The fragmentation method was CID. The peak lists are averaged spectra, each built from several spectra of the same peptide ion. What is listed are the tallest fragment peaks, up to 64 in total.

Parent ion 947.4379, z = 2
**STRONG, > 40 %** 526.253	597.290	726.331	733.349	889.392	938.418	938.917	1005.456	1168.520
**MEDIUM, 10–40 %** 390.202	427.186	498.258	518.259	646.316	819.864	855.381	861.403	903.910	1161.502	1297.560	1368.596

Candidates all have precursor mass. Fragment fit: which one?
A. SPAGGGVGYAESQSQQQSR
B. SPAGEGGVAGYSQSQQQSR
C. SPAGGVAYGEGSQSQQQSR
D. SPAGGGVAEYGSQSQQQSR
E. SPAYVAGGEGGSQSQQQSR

Answer: D
b and y ion matches: 12 for A, 11 for B, 11 for C, 18 for D and 11 for E.

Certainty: near certain, 99%
Fragment annotation:
- y3, 390.20
- y4, 518.26
- y5, 646.32
- y6, 733.35
- y7, 861.40
- y9, 1005.46
- y10, 1168.52
- y11, 1297.56
- y12, 1368.60
- y16++, 819.86
- y17++, 855.38
- y18++, 903.91
- b6, 427.19
- b7, 526.25
- b8, 597.29
- b9, 726.33
- b10, 889.39
- b13, 1161.50
- a7, 498.26
- precursor-H2O++, 938.42
- precursor-NH3++, 938.92